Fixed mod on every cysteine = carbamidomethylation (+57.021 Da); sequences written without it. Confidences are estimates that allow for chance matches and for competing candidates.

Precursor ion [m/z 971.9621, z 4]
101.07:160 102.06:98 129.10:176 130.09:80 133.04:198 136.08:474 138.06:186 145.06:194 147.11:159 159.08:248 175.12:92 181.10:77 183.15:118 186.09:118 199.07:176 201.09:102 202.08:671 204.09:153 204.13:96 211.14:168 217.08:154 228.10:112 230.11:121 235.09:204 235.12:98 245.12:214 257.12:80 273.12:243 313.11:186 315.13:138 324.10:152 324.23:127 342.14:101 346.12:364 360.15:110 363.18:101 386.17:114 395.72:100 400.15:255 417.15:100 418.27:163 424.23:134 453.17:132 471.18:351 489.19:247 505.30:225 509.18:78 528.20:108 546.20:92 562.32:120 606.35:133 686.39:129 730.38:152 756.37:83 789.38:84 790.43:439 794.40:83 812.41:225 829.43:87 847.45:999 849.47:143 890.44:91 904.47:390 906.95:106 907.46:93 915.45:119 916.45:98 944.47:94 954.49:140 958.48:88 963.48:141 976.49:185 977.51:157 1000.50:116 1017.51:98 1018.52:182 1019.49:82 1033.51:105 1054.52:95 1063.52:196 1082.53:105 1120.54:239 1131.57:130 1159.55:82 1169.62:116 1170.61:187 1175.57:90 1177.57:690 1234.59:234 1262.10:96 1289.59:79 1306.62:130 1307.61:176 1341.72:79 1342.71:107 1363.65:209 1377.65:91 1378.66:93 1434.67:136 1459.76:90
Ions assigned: -
Peptide call: unidentified
Precursor neutral mass: 3883.819 Da

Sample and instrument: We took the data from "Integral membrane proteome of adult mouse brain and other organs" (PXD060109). The sample derives from Mus musculus. Recorded for this sample: genotype: wild type; material: lung; extract: integral membrane fraction (carbonate-extracted); time: adult. Cleavage enzyme: trypsin.